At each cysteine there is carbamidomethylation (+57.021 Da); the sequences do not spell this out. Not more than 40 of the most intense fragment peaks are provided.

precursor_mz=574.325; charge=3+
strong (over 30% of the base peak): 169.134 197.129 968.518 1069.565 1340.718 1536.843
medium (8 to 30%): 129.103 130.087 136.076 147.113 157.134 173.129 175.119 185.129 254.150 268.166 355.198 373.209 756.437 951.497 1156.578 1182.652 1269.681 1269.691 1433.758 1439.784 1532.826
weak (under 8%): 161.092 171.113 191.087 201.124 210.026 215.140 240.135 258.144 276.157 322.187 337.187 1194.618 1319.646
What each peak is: [(1340.718, "y12"), (968.518, "y8"), (169.134, "int. PV-CO"), (1069.565, "y9"), (1536.843, "y14"), (197.129, "int. PV"), (1439.784, "y13"), (1269.681, "y11"), (147.113, "y1"), (157.134, "a2"), (129.103, "y1-H2O"), (268.166, "int. APV"), (130.087, "y1-NH3"), (1182.652, "y10"), (355.198, "int. PVAS"), (185.129, "b2"), (951.497, "y8-NH3"), (173.129, "int. SI-CO"), (373.209, "int. ASIT"), (756.437, "y6"), (215.140, "int. IT"), (171.113, "int. VA"), (258.144, "y2-H2O"), (201.124, "int. SI"), (276.157, "y2")]
Best candidate: IAPVASITPDRPNLEK, 0.99
Mods: none
Monoisotopic mass: 1719.9519 Da
Backbone bonds with an ion: 10 of 15
Protein: Cell division protein SepF (sepF2, A0ABY3Z9D7)
Organism: Streptomyces rimosus

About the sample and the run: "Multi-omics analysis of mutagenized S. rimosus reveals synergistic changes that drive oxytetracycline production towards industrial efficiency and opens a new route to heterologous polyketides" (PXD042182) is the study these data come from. Sample from Streptomyces rimosus subsp. rimosus. Sample details: material: cells. Cleavage enzyme: trypsin. Acquired on Q Exactive HF. Note that fragments of known charge are reported as if singly charged.